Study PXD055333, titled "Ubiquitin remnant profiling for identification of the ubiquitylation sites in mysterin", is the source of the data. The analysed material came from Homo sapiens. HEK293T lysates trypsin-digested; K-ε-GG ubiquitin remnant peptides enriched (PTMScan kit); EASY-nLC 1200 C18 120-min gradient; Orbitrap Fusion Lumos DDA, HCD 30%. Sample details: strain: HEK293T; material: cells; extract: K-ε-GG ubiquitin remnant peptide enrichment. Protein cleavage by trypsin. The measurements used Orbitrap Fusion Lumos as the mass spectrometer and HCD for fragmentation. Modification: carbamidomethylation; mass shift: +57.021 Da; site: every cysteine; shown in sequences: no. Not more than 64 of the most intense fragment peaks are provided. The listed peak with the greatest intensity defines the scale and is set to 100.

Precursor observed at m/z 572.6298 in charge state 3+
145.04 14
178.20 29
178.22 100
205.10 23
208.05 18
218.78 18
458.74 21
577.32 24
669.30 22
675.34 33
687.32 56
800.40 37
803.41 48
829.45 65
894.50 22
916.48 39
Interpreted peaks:
mz,ion
675.34,y4
803.41,y5 +Q
916.48,y6 +L
458.74,y6(2+)
687.32,b6
800.40,b7 +I
669.30,b6-18
Candidates: {"HAEYSVILQEK(gg)ER": "90%"}
Mods: a diglycine remnant of ubiquitin on K11; Share of listed intensity explained: 45%; Cleavages seen: 4 of 12; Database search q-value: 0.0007; Taxon: Homo sapiens; Neutral mass: 1714.868 Da